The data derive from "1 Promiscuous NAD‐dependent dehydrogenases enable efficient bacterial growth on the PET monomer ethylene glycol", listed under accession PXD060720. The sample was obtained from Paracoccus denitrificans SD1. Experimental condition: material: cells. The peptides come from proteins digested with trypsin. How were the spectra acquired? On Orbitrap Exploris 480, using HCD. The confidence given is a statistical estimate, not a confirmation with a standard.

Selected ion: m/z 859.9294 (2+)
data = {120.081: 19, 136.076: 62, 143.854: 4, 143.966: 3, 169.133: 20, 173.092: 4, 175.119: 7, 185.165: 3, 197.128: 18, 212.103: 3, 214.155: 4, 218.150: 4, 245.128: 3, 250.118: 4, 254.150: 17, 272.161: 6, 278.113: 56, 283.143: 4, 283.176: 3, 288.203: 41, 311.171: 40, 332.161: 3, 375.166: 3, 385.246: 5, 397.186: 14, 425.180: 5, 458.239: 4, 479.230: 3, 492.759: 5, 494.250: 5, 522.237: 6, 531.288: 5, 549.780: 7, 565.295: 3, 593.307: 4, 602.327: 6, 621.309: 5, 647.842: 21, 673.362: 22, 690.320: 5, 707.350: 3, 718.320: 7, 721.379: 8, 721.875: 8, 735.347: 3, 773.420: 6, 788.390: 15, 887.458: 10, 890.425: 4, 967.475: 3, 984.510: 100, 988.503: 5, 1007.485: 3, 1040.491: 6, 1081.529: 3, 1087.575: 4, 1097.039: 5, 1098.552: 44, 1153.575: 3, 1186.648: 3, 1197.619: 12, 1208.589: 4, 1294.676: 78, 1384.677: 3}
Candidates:
* GGYFPVNPVDAAQDIR: 99%
Calculated mass: 1717.8424 Da
Precursor mass error: +1.1 ppm
Cleavages seen: 12 of 15
Protein match: Glutamine synthetase (Pden_4462, A1BAI2)
Taxon: Paracoccus denitrificans
Stretches of unproven order: G1-Y3, Q13-D14
Peak annotations:
y_1 +R 175.119
y_2 +I 288.203
y_4 +QD 531.288
y_5 +A 602.327
y_6 +A 673.362
y_7 +D 788.390
y_8 +V 887.458
y_9 +P 984.510
y_9 2+ 492.759
y_10 +N 1098.552
y_10 2+ 549.780
y_11 +V 1197.619
y_12 +P 1294.676
y_12 2+ 647.842
y_13 2+ +F 721.379
b_3 +GGY 278.113
b_4 +F 425.180
b_5 +P 522.237
b_6 +V 621.309
b_7 +N 735.347
y_10-NH3 1081.529
b_7-NH3 718.320
a_3 250.118
a_4 397.186
a_6 593.307
a_7 707.350
int. PV-CO 169.133
int. PV 197.128
int. NP 212.103
int. FP 245.128
int. PVN 311.171
int. FPVN 458.239
imm. F 120.081
imm. Y 136.076
y_13 2+ iso1 721.875
Probably co-isolated: GAHLAMYYADEAVVVTNPEVSSVR, 3+, precursor 860.09. Ions: y_7 773.420, y_9 988.503, y_10 1087.575, y_11 1186.648